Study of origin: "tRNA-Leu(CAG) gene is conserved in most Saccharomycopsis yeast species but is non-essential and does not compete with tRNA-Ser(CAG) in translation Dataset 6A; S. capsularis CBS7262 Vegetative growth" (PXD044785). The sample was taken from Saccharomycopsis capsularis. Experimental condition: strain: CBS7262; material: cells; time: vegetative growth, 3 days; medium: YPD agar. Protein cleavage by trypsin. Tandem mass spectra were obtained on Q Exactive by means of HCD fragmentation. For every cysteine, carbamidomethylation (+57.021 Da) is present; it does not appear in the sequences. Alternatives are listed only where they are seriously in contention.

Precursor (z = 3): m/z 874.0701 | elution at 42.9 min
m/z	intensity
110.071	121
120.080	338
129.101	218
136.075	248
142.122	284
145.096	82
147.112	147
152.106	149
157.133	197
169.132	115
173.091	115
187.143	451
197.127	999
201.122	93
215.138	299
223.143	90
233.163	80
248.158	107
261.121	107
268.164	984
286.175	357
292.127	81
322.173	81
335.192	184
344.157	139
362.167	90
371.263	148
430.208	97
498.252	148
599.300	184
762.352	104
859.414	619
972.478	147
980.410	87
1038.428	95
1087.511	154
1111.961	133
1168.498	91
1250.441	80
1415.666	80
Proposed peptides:
1. LTALFDCCHSGSALDLPYTYSTK (90%)
Mods: only the fixed ones | Elemental formula: C115H174N28O38S2 | Precursor mass error: -3.8 ppm | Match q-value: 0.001 | Order not fixed by the main ion series: L1-T2, L4-D6, C7-L14, D15-L16
Peaks accounted for:
110.071	121	imm H
120.080	338	imm F
129.101	218	y1-18
136.075	248	imm Y
142.122	284	?
145.096	82	internal TA-28
147.112	147	y1
152.106	149	?
157.133	197	?
169.132	115	?
173.091	115	internal TA
187.143	451	a2
197.127	999	b2-18
201.122	93	?
215.138	299	b2
223.143	90	?
233.163	80	?
248.158	107	y2
261.121	107	internal PY
268.164	984	b3-18
286.175	357	b3
292.127	81	?
322.173	81	?
335.192	184	y3
344.157	139	internal PYT-18
362.167	90	internal PYT
371.263	148	?
430.208	97	y7^2
498.252	148	y4
599.300	184	y5
762.352	104	y6
859.414	619	y7
972.478	147	?
980.410	87	y17^2
1038.428	95	?
1087.511	154	y9
1111.961	133	?
1168.498	91	?
1250.441	80	?
1415.666	80	?